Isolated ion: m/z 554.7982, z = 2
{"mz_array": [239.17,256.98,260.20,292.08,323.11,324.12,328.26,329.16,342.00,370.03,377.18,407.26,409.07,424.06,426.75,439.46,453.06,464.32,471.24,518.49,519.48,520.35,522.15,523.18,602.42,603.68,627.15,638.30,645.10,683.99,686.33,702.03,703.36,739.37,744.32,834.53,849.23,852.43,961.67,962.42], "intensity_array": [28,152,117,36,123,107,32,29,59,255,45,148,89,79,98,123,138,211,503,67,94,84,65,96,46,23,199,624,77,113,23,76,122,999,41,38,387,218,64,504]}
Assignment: [Formyl]-VEITSSGFIK
Assignment confidence: strong
Alternatives: none close
Mods: formylation on the N-terminus; Calculated mass: 1107.5812 Da; Error: +0.6 ppm; Intensity explained: 75%; From protein: Putative aminopeptidase YhfE (yhfE, O07603); Organism: Bacillus subtilis; Measured neutral mass: 1107.582 Da
Ion assignments:
239.17  b2-H2O
256.98  b2
260.20  y2
342.00  a3
370.03  b3
407.26  y3
426.75  y8++
453.06  b4-H2O
464.32  y4
471.24  b4
627.15  b6-H2O
638.30  y6
645.10  b6
739.37  y7
834.53  y8-H2O
849.23  b8
852.43  y8
962.42  b9

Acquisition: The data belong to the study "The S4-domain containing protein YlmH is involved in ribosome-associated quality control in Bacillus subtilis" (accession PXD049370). The origin of the sample is Bacillus subtilis subsp. subtilis str. 168. The study looks for new ribosome rescue factors in Bacillus subtilis and identifies YlmH as a ribosome-associated quality control factor. Proteomics of anti-FLAG pull-downs (YlmH-FLAG, other tagged proteins and an untagged control) confirmed that YlmH co-purifies with 50S ribosomal subunit proteins. The sample: strain: 168; material: cells; medium: LB; extract: anti-FLAG affinity pull-down, in-gel tryptic digest. The digestion used trypsin. Tandem mass spectra were obtained on Q Exactive Plus. Expect fragment mass errors of up to 0.5 m/z.